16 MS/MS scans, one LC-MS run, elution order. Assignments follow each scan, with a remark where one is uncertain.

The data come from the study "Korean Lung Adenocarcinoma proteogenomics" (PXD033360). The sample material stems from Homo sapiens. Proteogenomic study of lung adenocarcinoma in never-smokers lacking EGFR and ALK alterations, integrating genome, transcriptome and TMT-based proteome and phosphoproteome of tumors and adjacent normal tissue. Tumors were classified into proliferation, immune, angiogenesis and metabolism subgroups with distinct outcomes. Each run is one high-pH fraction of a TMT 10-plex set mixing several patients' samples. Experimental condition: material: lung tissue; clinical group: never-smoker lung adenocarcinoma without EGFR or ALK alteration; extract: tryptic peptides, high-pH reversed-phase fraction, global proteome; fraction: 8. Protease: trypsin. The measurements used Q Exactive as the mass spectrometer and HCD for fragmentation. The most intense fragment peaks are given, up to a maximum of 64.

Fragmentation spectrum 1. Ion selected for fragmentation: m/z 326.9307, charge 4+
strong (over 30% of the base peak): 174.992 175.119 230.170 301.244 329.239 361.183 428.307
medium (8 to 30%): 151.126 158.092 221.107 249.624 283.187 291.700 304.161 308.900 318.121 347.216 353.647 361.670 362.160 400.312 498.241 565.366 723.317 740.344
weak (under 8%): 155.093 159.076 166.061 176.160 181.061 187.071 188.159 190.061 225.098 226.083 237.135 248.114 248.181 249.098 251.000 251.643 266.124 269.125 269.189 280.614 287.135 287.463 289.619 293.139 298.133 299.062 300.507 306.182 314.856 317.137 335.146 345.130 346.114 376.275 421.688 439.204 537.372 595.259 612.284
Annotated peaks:
| m/z | ion |
|---|---|
| 175.119 | y1 +R |
| 304.161 | y2 +E |
| 361.183 | y3 +G |
| 498.241 | y4 +H |
| 249.624 | y4^2 |
| 612.284 | y5 +N |
| 740.344 | y6 +Q |
| 439.204 | y7^2 +H |
| 293.139 | y7^3 |
| 329.239 | b1 +(+229.16)-V |
| 428.307 | b2 +V |
| 565.366 | b3 +H |
| 283.187 | b3^2 |
| 347.216 | b4^2 +Q |
| 158.092 | y1-17 |
| 287.135 | y2-17 |
| 595.259 | y5-17 |
| 298.133 | y5-17^2 |
| 723.317 | y6-17 |
| 361.670 | y6-18^2 |
| 362.160 | y6-17^2 |
| 301.244 | a1 |
| 400.312 | a2 |
| 537.372 | a3 |
| 159.076 | int GE-28 |
| 187.071 | int GE |
| 237.135 | int VH |
| 266.124 | int HQ |
| 230.170 | cleaved tag |
Suggested sequence: (+229.16)-VVHQNHGER [99%]

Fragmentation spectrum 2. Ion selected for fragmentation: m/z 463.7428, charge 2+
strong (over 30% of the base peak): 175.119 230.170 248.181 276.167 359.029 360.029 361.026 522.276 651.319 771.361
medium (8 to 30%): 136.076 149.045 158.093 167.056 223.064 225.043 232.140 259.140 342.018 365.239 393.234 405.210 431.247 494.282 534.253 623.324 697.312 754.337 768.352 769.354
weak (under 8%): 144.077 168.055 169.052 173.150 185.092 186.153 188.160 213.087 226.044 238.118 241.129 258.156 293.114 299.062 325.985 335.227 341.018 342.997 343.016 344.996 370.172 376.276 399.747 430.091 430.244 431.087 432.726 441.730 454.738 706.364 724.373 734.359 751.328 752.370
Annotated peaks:
| m/z | ion |
|---|---|
| 175.119 | y1 +R |
| 276.167 | y2 +T |
| 651.319 | b5 |
| 752.370 | b6 +T |
| 158.093 | y1-17 |
| 258.156 | y2-18 |
| 259.140 | y2-17 |
| 734.359 | b6-18 |
| 623.324 | a5 |
| 724.373 | a6 |
| 454.738 | prec-18^2 |
| 393.234 | int HVR |
| 494.282 | int HVRT |
| 522.276 | int EHVR |
Suggested sequence: (+42.01)-SEHVRTR [75%]; alternatively anything else [25%]

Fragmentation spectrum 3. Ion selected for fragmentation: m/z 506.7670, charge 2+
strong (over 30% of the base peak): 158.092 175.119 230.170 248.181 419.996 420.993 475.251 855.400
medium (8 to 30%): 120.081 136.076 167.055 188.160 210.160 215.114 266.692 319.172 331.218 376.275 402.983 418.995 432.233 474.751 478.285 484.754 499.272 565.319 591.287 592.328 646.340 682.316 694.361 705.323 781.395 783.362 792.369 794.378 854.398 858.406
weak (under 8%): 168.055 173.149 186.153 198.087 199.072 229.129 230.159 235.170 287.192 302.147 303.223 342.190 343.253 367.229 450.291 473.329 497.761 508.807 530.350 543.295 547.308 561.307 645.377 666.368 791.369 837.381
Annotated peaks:
| m/z | ion |
|---|---|
| 175.119 | y1 +R |
| 319.172 | y3 +SG |
| 682.316 | y6 +FSE |
| 331.218 | b1 +(+229.16)-T |
| 478.285 | b2 +F |
| 565.319 | b3 +S |
| 694.361 | b4 +E |
| 781.395 | b5 +S |
| 158.092 | y1-17 |
| 215.114 | y2-17 |
| 302.147 | y3-17 |
| 547.308 | b3-18 |
| 303.223 | a1 |
| 450.291 | a2 |
| 666.368 | a4 |
| 497.761 | prec-18^2 |
| 120.081 | imm F |
| 230.170 | cleaved tag |
Suggested sequence: (+229.16)-TFSESGR [98%]

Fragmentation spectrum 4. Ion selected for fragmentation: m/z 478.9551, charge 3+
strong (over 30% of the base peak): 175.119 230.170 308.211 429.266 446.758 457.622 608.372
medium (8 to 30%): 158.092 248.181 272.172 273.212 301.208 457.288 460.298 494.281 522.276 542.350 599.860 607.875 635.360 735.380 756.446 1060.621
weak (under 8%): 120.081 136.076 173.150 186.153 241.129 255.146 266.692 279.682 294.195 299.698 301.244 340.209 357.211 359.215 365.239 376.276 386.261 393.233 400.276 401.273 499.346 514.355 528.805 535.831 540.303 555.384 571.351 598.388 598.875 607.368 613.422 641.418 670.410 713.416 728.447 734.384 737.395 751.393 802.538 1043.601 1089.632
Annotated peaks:
| m/z | ion |
|---|---|
| 175.119 | y1 +R |
| 266.692 | y2^2 +K(+229.16) |
| 340.209 | y3^2 +M(+15.99) |
| 301.208 | b1 +(+229.16)-A |
| 429.266 | b2 +Q |
| 542.350 | b3 +L |
| 641.418 | b4 +V |
| 756.446 | b5 +D |
| 158.092 | y1-17 |
| 308.211 | y3-64^2 |
| 273.212 | a1 |
| 401.273 | a2 |
| 514.355 | a3 |
| 613.422 | a4 |
| 728.447 | a5 |
| 457.622 | prec-64^3 |
| 230.170 | cleaved tag |
Suggested sequence: (+229.16)-AQLVDM(+15.99)K(+229.16)R [99%]

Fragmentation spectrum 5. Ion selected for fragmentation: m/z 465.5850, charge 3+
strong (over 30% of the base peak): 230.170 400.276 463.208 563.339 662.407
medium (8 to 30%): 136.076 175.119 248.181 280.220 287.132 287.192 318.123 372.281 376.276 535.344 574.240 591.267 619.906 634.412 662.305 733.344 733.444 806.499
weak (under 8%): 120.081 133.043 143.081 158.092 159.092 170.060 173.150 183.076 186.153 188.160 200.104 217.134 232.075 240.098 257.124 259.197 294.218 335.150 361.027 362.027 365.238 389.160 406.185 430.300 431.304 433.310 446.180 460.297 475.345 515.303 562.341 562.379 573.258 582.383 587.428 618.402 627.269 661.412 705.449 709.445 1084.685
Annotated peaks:
| m/z | ion |
|---|---|
| 175.119 | y1 +R |
| 335.150 | y2 +C(+57.02) |
| 406.185 | y3 +A |
| 463.208 | y4 +G |
| 591.267 | y5 +Q |
| 662.305 | y6 +A |
| 733.344 | y7 +A |
| 287.192 | b1 +(+229.16)-G |
| 400.276 | b2 +L |
| 563.339 | b3 +Y |
| 662.407 | b4 +V |
| 733.444 | b5 +A |
| 158.092 | y1-17 |
| 318.123 | y2-17 |
| 389.160 | y3-17 |
| 446.180 | y4-17 |
| 574.240 | y5-17 |
| 259.197 | a1 |
| 372.281 | a2 |
| 535.344 | a3 |
| 634.412 | a4 |
| 705.449 | a5 |
| 143.081 | int AA |
| 200.104 | int AQ |
| 232.075 | int AC(+57.02) |
| 257.124 | int AQG |
| 133.043 | imm C(cam) |
| 136.076 | imm Y |
| 230.170 | cleaved tag |
Suggested sequence: (+229.16)-GLYVAAQGAC(+57.02)R [99%]

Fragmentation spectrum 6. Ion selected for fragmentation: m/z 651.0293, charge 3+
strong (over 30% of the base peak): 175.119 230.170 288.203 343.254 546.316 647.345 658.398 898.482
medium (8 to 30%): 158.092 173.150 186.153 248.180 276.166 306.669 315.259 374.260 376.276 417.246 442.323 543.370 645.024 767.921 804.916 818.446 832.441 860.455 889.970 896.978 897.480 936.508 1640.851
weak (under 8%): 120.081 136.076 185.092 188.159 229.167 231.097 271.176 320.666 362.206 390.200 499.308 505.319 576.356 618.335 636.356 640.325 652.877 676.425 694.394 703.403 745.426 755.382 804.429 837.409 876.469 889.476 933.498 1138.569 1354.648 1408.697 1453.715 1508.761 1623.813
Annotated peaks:
| m/z | ion |
|---|---|
| 175.119 | y1 +R |
| 288.203 | y2 +L |
| 417.246 | y3 +E |
| 546.316 | y7^2 |
| 755.382 | y11^2 |
| 804.916 | y12^2 +V |
| 343.254 | b1 +(+229.16)-I |
| 442.323 | b2 +V |
| 543.370 | b3 +T |
| 658.398 | b4 +D |
| 745.426 | b5 +S |
| 860.455 | b6 +D |
| 652.877 | b8^2 +SK(+229.16) |
| 703.403 | b9^2 +T |
| 767.921 | b10^2 +E |
| 832.441 | b11^2 +E |
| 158.092 | y1-17 |
| 271.176 | y2-17 |
| 694.394 | b9-18^2 |
| 315.259 | a1 |
| 645.024 | prec-18^3 |
| 231.097 | int TE |
| 230.170 | cleaved tag |
Suggested sequence: (+229.16)-IVTDSDSK(+229.16)TEELR [99%]

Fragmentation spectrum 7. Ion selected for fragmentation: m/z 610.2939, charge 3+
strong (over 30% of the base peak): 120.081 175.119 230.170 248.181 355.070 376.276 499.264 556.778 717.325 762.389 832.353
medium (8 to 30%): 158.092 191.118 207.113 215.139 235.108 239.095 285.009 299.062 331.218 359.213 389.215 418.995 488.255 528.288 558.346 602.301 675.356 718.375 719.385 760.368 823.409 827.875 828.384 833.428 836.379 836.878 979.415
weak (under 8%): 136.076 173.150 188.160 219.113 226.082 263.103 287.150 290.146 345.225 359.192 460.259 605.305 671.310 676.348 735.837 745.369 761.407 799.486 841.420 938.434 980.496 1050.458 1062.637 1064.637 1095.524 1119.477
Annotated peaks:
| m/z | ion |
|---|---|
| 175.119 | y1 +R |
| 290.146 | y2 +D |
| 389.215 | y3 +V |
| 499.264 | y8^2 |
| 556.778 | y9^2 +D |
| 671.310 | y11^2 +ND |
| 735.837 | y12^2 +E |
| 359.213 | b1 +(+229.16)-E |
| 488.255 | b2 +E |
| 602.301 | b3 +N |
| 717.325 | b4 +D |
| 832.353 | b5 +D |
| 979.415 | b6 +F |
| 1050.458 | b7 +A |
| 827.875 | b12^2 |
| 158.092 | y1-17 |
| 528.288 | y4-17 |
| 675.356 | y5-17 |
| 761.407 | y6-18 |
| 762.389 | y6-17 |
| 833.428 | y7-17 |
| 980.496 | y8-17 |
| 1095.524 | y9-17 |
| 1119.477 | b8-18 |
| 331.218 | a1 |
| 460.259 | a2 |
| 191.118 | int FA-28 |
| 207.113 | int SF-28 |
| 219.113 | int FA |
| 235.108 | int SF |
| 263.103 | int DF |
| 120.081 | imm F |
| 230.170 | cleaved tag |
Suggested sequence: (+229.16)-EENDDFASFRVDR [99%]

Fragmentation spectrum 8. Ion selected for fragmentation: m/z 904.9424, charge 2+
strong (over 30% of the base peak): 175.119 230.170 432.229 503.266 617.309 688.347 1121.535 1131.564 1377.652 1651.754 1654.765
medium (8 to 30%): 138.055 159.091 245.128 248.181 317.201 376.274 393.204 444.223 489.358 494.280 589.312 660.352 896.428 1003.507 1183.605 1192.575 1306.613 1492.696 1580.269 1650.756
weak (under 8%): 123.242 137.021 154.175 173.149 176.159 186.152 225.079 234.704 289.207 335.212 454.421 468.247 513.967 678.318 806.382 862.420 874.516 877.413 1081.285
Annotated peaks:
| m/z | ion |
|---|---|
| 175.119 | y1 +R |
| 678.318 | y5 |
| 806.382 | y6 +Q |
| 877.413 | y7 +A |
| 1121.535 | y9 +PF |
| 1192.575 | y10 +A |
| 1306.613 | y11 +N |
| 1377.652 | y12 +A |
| 1492.696 | y13 +D |
| 317.201 | b1 +(+229.16)-S |
| 432.229 | b2 +D |
| 503.266 | b3 +A |
| 617.309 | b4 +N |
| 688.347 | b5 +A |
| 1003.507 | b8 +PFA |
| 1131.564 | b9 +Q |
| 289.207 | a1 |
| 589.312 | a4 |
| 660.352 | a5 |
| 896.428 | prec-17^2 |
| 245.128 | int PF |
| 444.223 | int PFAQ |
| 159.091 | imm W |
| 230.170 | cleaved tag |
Suggested sequence: (+229.16)-SDANAPFAQWSTER [99%]

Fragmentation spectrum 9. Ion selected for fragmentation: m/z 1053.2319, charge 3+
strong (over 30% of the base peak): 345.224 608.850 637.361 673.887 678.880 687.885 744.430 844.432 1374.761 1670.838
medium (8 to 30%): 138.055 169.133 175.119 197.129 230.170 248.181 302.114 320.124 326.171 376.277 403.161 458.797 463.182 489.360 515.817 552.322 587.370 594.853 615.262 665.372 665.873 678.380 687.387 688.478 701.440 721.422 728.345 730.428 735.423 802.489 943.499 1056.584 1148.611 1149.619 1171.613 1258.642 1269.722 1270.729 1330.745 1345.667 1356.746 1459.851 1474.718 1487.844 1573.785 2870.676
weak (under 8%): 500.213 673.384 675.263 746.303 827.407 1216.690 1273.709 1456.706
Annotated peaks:
| m/z | ion |
|---|---|
| 175.119 | y1 +R |
| 345.224 | y3 +GI |
| 844.432 | y7 |
| 943.499 | y8 +V |
| 1056.584 | y9 +I |
| 1171.613 | y10 +D |
| 1258.642 | y11 +S |
| 1345.667 | y12 +S |
| 1474.718 | y13 +E |
| 1573.785 | y14 +V |
| 1670.838 | y15 +P |
| 688.478 | b2 +(+229.16)-TK(+229.16) |
| 458.797 | b4^2 +VE |
| 515.817 | b5^2 +N |
| 1216.690 | b7 +GE |
| 608.850 | b7^2 |
| 1273.709 | b8 +G |
| 637.361 | b8^2 |
| 1374.761 | b9 +T |
| 687.885 | b9^2 |
| 1487.844 | b10 +I |
| 744.430 | b10^2 |
| 827.407 | y7-17 |
| 1456.706 | y13-18 |
| 1356.746 | b9-18 |
| 678.880 | b9-18^2 |
| 735.423 | b10-18^2 |
| 1459.851 | a10 |
| 169.133 | int PV-28 |
| 197.129 | int PV |
| 302.114 | int WD |
| 326.171 | int PVE |
| 403.161 | int TWD |
| 500.213 | int PTWD |
| 615.262 | int PVESSD |
| 230.170 | cleaved tag |
Suggested sequence: (+229.16)-TK(+229.16)VENGEGTIPVESSDIVPTWDGIR [99%]

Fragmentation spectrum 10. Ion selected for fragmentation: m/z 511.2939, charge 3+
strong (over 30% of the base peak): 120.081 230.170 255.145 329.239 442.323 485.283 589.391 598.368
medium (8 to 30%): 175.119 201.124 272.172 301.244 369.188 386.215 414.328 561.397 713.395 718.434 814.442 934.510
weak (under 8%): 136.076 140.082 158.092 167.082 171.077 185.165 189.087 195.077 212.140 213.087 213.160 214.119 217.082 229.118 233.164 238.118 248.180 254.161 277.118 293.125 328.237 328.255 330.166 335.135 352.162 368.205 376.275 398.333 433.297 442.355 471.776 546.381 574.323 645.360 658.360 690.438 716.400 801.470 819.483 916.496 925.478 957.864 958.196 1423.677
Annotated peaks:
| m/z | ion |
|---|---|
| 175.119 | y1 +R |
| 272.172 | y2 +P |
| 386.215 | y3 +N |
| 485.283 | y4 +V |
| 598.368 | y5 +L |
| 713.395 | y6 +D |
| 814.442 | y7 +T |
| 329.239 | b1 +(+229.16)-V |
| 442.323 | b2 +L |
| 589.391 | b3 +F |
| 718.434 | b4 +E |
| 819.483 | b5 +T |
| 934.510 | b6 +D |
| 158.092 | y1-17 |
| 254.161 | y2-18 |
| 255.145 | y2-17 |
| 368.205 | y3-18 |
| 369.188 | y3-17 |
| 925.478 | y8-18 |
| 801.470 | b5-18 |
| 916.496 | b6-18 |
| 301.244 | a1 |
| 414.328 | a2 |
| 561.397 | a3 |
| 690.438 | a4 |
| 185.165 | int LV-28 |
| 189.087 | int TD-28 |
| 201.124 | int DL-28 |
| 213.160 | int LV |
| 214.119 | int VN |
| 217.082 | int TD |
| 229.118 | int DL |
| 277.118 | int FE |
| 330.166 | int TDL |
| 120.081 | imm F |
| 230.170 | cleaved tag |
Suggested sequence: (+229.16)-VLFETDLVNPR [99%]

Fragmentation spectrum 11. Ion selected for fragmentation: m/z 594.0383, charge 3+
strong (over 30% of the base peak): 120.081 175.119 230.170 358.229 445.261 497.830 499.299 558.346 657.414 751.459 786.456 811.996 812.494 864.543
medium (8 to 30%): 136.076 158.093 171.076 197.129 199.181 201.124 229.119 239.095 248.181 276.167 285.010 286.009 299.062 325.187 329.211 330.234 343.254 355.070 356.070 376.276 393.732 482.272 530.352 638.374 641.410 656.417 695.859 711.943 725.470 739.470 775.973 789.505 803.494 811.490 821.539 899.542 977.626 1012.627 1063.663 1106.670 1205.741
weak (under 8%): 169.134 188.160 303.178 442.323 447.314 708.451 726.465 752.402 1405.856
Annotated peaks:
| m/z | ion |
|---|---|
| 175.119 | y1 +R |
| 303.178 | y2 +Q |
| 499.299 | y4 +PV |
| 497.830 | y8^2 |
| 711.943 | y12^2 |
| 358.229 | b1 +(+229.16)-Q |
| 445.261 | b2 +S |
| 558.346 | b3 +L |
| 657.414 | b4 +V |
| 786.456 | b5 +E |
| 899.542 | b6 +L |
| 1012.627 | b7 +L |
| 641.410 | b9^2 +IR |
| 739.470 | b11^2 +PV |
| 803.494 | b12^2 +Q |
| 158.093 | y1-17 |
| 482.272 | y4-17 |
| 638.374 | y5-17 |
| 751.459 | y6-17 |
| 864.543 | y7-17 |
| 977.626 | y8-17 |
| 1106.670 | y9-17 |
| 1205.741 | y10-17 |
| 1405.856 | y12-17 |
| 330.234 | a1 |
| 530.352 | a3 |
| 169.134 | int PV-28 |
| 197.129 | int PV |
| 201.124 | int SL |
| 229.119 | int VE |
| 325.187 | int PVQ |
| 230.170 | cleaved tag |
Suggested sequence: (+229.16)-QSLVELLIRPVQR [99%]

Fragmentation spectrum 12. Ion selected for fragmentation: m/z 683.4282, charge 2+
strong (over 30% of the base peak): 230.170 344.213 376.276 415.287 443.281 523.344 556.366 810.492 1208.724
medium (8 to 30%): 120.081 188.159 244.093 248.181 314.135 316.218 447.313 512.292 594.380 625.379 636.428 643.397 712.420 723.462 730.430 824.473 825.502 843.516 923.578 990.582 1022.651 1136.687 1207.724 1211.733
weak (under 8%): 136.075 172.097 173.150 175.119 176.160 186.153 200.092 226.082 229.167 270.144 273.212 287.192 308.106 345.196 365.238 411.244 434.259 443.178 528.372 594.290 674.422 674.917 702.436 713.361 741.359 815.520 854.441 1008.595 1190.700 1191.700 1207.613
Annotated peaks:
| m/z | ion |
|---|---|
| 376.276 | y1 +K(+229.16) |
| 523.344 | y2 +F |
| 636.428 | y3 +I |
| 723.462 | y4 +S |
| 810.492 | y5 +S |
| 923.578 | y6 +L |
| 1022.651 | y7 +V |
| 344.213 | b1 +(+229.16)-N |
| 443.281 | b2 +V |
| 556.366 | b3 +L |
| 643.397 | b4 +S |
| 730.430 | b5 +S |
| 843.516 | b6 +I |
| 990.582 | b7 +F |
| 712.420 | b5-18 |
| 825.502 | b6-18 |
| 316.218 | a1 |
| 415.287 | a2 |
| 528.372 | a3 |
| 702.436 | a5 |
| 815.520 | a6 |
| 674.422 | prec-18^2 |
| 674.917 | prec-17^2 |
| 120.081 | imm F |
| 230.170 | cleaved tag |
Suggested sequence: (+229.16)-NVLSSIFK(+229.16) [99%]

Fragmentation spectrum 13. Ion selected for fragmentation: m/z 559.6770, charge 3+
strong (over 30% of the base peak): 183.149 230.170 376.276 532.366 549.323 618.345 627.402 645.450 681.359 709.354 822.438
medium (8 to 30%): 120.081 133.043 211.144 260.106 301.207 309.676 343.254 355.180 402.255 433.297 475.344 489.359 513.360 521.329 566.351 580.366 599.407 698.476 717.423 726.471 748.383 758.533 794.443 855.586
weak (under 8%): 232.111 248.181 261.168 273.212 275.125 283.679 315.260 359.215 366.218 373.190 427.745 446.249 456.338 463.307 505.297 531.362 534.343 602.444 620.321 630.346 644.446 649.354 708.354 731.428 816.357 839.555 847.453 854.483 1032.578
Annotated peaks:
| m/z | ion |
|---|---|
| 376.276 | y1 +K(+229.16) |
| 475.344 | y2 +V |
| 532.366 | y3 +G |
| 645.450 | y4 +L |
| 758.533 | y5 +I |
| 855.586 | y6 +P |
| 301.207 | b1 +(+229.16)-A |
| 402.255 | b2 +T |
| 549.323 | b3 +F |
| 709.354 | b4 +C(+57.02) |
| 822.438 | b5 +L |
| 1032.578 | b7 +PI |
| 273.212 | a1 |
| 521.329 | a3 |
| 681.359 | a4 |
| 794.443 | a5 |
| 183.149 | int LP-28 |
| 211.144 | int LP |
| 120.081 | imm F |
| 133.043 | imm C(cam) |
| 230.170 | cleaved tag |
Suggested sequence: (+229.16)-ATFC(+57.02)LPILGVK(+229.16) [99%]
Further peaks fit a co-eluting peptide: (+229.16)-LLGNVLVC(+57.02)VLAHHFGK(+229.16) [z=4] - y2 433.297, b2 456.338, b3 513.360, y3 580.366, b4 627.402, y4 717.423, b5 726.471, b6 839.555, y5 854.483

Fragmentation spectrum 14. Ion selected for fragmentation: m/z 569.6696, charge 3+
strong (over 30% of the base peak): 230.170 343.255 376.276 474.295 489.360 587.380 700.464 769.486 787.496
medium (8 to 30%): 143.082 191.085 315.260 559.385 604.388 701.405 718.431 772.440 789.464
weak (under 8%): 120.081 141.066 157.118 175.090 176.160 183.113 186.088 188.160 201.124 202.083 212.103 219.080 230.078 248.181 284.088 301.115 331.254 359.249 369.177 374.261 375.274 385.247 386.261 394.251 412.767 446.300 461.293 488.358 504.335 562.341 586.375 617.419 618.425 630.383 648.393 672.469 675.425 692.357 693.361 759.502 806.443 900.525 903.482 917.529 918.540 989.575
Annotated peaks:
| m/z | ion |
|---|---|
| 376.276 | y1 +K(+229.16) |
| 489.360 | y2 +L |
| 604.388 | y3 +D |
| 718.431 | y4 +N |
| 789.464 | y5 +A |
| 343.255 | b1 +(+229.16)-L |
| 474.295 | b2 +M |
| 587.380 | b3 +L |
| 700.464 | b4 +I |
| 787.496 | b5 +S |
| 918.540 | b6 +M |
| 989.575 | b7 +A |
| 359.249 | y1-17 |
| 586.375 | y3-18 |
| 701.405 | y4-17 |
| 772.440 | y5-17 |
| 903.482 | y6-17 |
| 769.486 | b5-18 |
| 900.525 | b6-18 |
| 315.260 | a1 |
| 446.300 | a2 |
| 559.385 | a3 |
| 672.469 | a4 |
| 759.502 | a5 |
| 183.113 | int IS-18 |
| 186.088 | int AN |
| 191.085 | int SM-28 |
| 201.124 | int IS |
| 202.083 | int ND-28 |
| 219.080 | int SM |
| 230.078 | int ND |
| 301.115 | int AND |
| 230.170 | cleaved tag |
Suggested sequence: (+229.16)-LMLISMANDLK(+229.16) [99%]

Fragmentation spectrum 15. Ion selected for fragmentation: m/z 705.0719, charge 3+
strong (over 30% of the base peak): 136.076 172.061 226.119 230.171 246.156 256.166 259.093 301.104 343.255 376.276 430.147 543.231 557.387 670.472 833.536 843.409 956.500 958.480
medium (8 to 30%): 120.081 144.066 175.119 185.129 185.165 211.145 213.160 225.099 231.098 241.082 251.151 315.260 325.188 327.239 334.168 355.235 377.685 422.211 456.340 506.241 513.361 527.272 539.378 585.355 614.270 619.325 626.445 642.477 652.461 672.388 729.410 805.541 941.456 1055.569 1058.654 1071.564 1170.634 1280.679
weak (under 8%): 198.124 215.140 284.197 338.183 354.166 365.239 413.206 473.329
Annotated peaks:
| m/z | ion |
|---|---|
| 175.119 | y1 +R |
| 246.156 | y2 +A |
| 506.241 | y4 +ME |
| 619.325 | y5 +L |
| 843.409 | y7 +HS |
| 422.211 | y7^2 |
| 956.500 | y8 +L |
| 1055.569 | y9 +V |
| 1280.679 | y11 +PQ |
| 343.255 | b1 +(+229.16)-I |
| 456.340 | b2 +L |
| 557.387 | b3 +T |
| 670.472 | b4 +I |
| 833.536 | b5 +Y |
| 1058.654 | b7 +PQ |
| 413.206 | y7-18^2 |
| 539.378 | b3-18 |
| 652.461 | b4-18 |
| 315.260 | a1 |
| 642.477 | a4 |
| 805.541 | a5 |
| 185.165 | int VL-28 |
| 198.124 | int PQ-28 |
| 213.160 | int VL |
| 215.140 | int LT |
| 225.099 | int HS |
| 226.119 | int PQ |
| 251.151 | int LH |
| 325.188 | int PQV |
| 338.183 | int LHS |
| 136.076 | imm Y |
| 230.171 | cleaved tag |
Suggested sequence: (+229.16)-ILTIYPQVLHSLMEAR [99%]

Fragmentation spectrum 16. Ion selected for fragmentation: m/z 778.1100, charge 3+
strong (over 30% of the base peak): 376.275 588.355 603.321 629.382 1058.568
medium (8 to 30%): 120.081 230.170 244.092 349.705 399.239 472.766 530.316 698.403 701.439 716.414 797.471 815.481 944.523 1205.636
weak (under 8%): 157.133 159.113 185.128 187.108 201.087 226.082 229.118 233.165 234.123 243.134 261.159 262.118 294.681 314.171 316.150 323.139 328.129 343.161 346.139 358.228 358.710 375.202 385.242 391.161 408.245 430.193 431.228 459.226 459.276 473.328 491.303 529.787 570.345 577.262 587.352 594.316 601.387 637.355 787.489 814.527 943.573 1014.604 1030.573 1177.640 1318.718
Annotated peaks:
| m/z | ion |
|---|---|
| 376.275 | y1 +K(+229.16) |
| 491.303 | y2 +D |
| 588.355 | y3 +P |
| 294.681 | y3^2 |
| 701.439 | y4 +L |
| 814.527 | y5 +L |
| 943.573 | y6 +E |
| 1014.604 | y7 +A |
| 358.228 | b1 +(+229.16)-Q |
| 459.276 | b2 +T |
| 530.316 | b3 +A |
| 629.382 | b4 +V |
| 716.414 | b5 +S |
| 815.481 | b6 +V |
| 944.523 | b7 +E |
| 1058.568 | b8 +N |
| 1205.636 | b9 +F |
| 1318.718 | b10 +I |
| 570.345 | y3-18 |
| 698.403 | b5-18 |
| 797.471 | b6-18 |
| 601.387 | a4 |
| 787.489 | a6 |
| 1030.573 | a8 |
| 1177.640 | a9 |
| 157.133 | int IA-28 |
| 159.113 | int VS-28 |
| 185.128 | int IA |
| 187.108 | int VS |
| 201.087 | int AE |
| 226.082 | int EN-18 |
| 229.118 | int VE |
| 233.165 | int FI-28 |
| 234.123 | int NF-28 |
| 243.134 | int EL |
| 244.092 | int EN |
| 261.159 | int FI |
| 262.118 | int NF |
| 314.171 | int IAE |
| 316.150 | int SVE |
| 343.161 | int VEN |
| 375.202 | int NFI |
| 391.161 | int ENF |
| 430.193 | int SVEN |
| 120.081 | imm F |
| 230.170 | cleaved tag |
Suggested sequence: (+229.16)-QTAVSVENFIAELLPDK(+229.16) [99%]